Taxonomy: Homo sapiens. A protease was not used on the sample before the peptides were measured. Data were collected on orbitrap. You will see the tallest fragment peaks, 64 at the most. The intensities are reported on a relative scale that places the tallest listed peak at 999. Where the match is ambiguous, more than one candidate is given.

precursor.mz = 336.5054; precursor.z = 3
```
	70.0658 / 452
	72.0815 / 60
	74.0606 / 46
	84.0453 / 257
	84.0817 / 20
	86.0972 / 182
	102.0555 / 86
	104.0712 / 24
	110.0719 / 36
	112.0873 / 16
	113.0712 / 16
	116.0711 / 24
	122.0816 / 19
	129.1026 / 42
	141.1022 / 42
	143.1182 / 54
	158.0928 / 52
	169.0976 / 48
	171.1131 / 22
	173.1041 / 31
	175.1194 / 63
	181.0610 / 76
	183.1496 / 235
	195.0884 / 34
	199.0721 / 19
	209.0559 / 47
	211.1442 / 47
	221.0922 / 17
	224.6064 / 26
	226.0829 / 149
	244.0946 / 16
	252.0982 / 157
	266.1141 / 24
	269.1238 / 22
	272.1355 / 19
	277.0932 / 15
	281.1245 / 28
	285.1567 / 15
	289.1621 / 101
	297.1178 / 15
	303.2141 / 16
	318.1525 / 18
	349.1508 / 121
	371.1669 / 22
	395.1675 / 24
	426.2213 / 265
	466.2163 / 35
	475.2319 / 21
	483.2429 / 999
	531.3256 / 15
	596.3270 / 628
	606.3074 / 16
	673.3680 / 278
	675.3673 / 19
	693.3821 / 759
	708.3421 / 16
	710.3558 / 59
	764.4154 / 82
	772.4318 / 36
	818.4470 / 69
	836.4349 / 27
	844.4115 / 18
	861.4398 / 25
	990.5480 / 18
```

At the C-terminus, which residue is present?
That is arginine (R).

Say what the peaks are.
[(70.0658, "imm. P"), (84.0453, "imm. E-18"), (86.0972, "imm. L/I"), (102.0555, "a(1)"), (110.0719, "imm. H"), (112.0873, "imm. R-17"), (141.1022, "internal-AP-28"), (143.1182, "internal-IG-28"), (158.0928, "y(1)-17"), (169.0976, "internal-AP"), (171.1131, "internal-IG"), (175.1194, "y(1)"), (183.1496, "internal-PI-28"), (195.0884, "internal-GH"), (211.1442, "internal-PI"), (226.0829, "b(2)-18"), (244.0946, "b(2)"), (272.1355, "y(2)-17"), (289.1621, "y(2)"), (297.1178, "b(3)-18"), (426.2213, "y(3)"), (466.2163, "y(4)-17"), (483.2429, "y(4)"), (596.3270, "y(5)"), (693.3821, "y(6)"), (764.4154, "y(7)"), (861.4398, "y(8)-17")]

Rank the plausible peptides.
1. ENAPIGHNR	almost certain

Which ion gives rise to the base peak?
That peak, m/z 483.2429, is y(4): the last 4 residues (GHNR), charge 1+.